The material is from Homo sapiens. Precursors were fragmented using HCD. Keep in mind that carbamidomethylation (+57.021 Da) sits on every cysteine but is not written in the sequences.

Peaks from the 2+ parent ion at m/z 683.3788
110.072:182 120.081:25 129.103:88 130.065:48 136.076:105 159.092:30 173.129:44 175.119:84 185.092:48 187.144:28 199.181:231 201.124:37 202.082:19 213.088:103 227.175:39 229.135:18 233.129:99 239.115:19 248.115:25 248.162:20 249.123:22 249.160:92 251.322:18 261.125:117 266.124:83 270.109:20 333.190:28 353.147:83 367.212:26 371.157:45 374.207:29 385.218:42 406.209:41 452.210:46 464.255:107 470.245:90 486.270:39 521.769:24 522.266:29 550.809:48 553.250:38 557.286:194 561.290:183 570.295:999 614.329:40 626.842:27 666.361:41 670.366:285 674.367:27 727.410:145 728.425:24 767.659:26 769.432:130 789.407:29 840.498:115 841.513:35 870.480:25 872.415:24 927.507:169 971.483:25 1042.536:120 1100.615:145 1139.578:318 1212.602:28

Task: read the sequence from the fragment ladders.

Precursor m/z 683.3788 at 2+ works out to 1364.743 Da neutral mass.

y series from the C-terminal end, starting value H2O + H+ (19.018):
y1 175.119: +156.101 = R
y3 333.190: +158.071 = a mass that would fit A + S, or G + T
y4 470.245: +137.055 = H
y5 557.286: +87.041 = S
y6 670.366: +113.080 = L/I
y7 769.432: +99.066 = V
y8 870.480: +101.048 = T
y9 927.507: +57.027 = G
y10 1042.536: +115.029 = tentatively D
y11 1139.578: +97.042 = P
Delta mass, final y ion to intact peptide (MH+): 226.17 = tentatively L/I + L/I

These singly charged ions give only part of the sequence: [226.17]P[115.029]GTVLSH[158.071]R. L = Leu or Ile.

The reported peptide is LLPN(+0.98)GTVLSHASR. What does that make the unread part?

- LL: calculated 226.168, observed 226.17
- N(+0.98): calculated 115.027, observed 115.029
- AS: calculated 158.069, observed 158.071
Total: 1364.741 Da calculated, 1364.743 Da from the precursor.

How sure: 99%
Peak identities:
y1	175.119
y3	333.190
y4	470.245
y5	557.286
y6	670.366
y7	769.432
y7²⁺	385.218
y8	870.480
y9	927.507
y9²⁺	464.255
y10	1042.536
y10²⁺	521.769
y11	1139.578
y11²⁺	570.295
y12²⁺	626.842
b2	227.175
y11-H2O²⁺	561.290
a2	199.181
precursor-H2O²⁺	674.367
int. TV-CO	173.129
int. PN(+0.98)-CO	185.092
int. TV	201.124
int. PN(+0.98)	213.088
int. PN(+0.98)G	270.109
int. PN(+0.98)GT	371.157
immonium H	110.072
y10²⁺ isotope	522.266